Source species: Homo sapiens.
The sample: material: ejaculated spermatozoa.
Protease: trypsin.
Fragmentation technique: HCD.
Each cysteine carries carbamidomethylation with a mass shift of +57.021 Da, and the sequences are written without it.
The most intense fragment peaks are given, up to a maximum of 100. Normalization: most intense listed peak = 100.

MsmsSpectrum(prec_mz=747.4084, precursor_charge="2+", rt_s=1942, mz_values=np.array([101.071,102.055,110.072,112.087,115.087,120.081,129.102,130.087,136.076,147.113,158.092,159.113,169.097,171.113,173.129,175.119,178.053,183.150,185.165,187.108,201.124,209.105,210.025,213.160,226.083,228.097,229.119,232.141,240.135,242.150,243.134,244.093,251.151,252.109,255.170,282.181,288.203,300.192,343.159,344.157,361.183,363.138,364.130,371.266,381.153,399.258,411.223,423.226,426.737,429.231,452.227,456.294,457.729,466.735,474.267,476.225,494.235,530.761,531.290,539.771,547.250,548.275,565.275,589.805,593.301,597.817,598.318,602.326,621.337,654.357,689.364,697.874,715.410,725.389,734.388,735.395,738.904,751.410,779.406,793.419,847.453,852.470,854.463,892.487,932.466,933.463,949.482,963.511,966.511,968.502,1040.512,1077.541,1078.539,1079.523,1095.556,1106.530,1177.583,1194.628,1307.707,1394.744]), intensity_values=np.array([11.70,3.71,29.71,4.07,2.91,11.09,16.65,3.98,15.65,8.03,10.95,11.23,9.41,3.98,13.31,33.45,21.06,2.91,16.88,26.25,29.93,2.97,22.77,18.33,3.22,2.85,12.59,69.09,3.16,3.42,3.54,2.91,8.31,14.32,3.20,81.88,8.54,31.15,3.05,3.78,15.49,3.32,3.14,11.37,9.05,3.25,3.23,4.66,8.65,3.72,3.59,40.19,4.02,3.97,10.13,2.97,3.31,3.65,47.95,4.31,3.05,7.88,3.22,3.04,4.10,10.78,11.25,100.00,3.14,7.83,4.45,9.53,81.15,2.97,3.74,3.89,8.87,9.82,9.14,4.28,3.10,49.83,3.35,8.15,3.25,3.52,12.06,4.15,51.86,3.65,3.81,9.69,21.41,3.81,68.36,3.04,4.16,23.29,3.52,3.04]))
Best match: VSLVENHLAGLEGR
Probability: 99%
Could also be: nothing close
Elemental formula: C64H108N20O21; Calculated monoisotopic mass: 1492.7998 Da; Bond coverage: 13 of 13; Protein: Cilia- and flagella-associated protein 91 (CFAP91, Q7Z4T9); Neutral mass: 1492.802 Da
Matched peaks: 102.055 = immonium E, 110.072 = immonium H, 112.087 = immonium R-NH3, 158.092 = y1-NH3, 159.113 = a2, 169.097 = b2-H2O, 171.113 = int GL, 173.129 = int SL-CO, 175.119 = y1, 185.165 = int LV-CO, 187.108 = b2, 201.124 = int SL, 213.160 = int LV, 226.083 = int EN-H2O, 229.119 = int VE, 232.141 = y2, 242.150 = int LAG, 243.134 = int LE, 244.093 = int EN, 251.151 = int HL, 252.109 = int NH, 282.181 = b3-H2O, 300.192 = b3, 343.159 = int VEN, 344.157 = y3-NH3, 361.183 = y3, 363.138 = int ENH-H2O, 371.266 = a4, 381.153 = int ENH, 399.258 = b4, 426.737 = y8++, 474.267 = y4, 494.235 = int ENHL, 531.290 = y5, 539.771 = y10-NH3++, 548.275 = y10++, 597.817 = y11++, 598.318 = y11++ isotope, 602.326 = y6, 654.357 = y12++, 689.364 = y13-NH3++, 697.874 = y13++, 715.410 = y7, 751.410 = a7, 779.406 = b7, 852.470 = y8, 892.487 = b8, 949.482 = y9-NH3, 966.511 = y9, 1077.541 = y10-H2O, 1095.556 = y10, 1194.628 = y11, 1307.707 = y12, 1394.744 = y13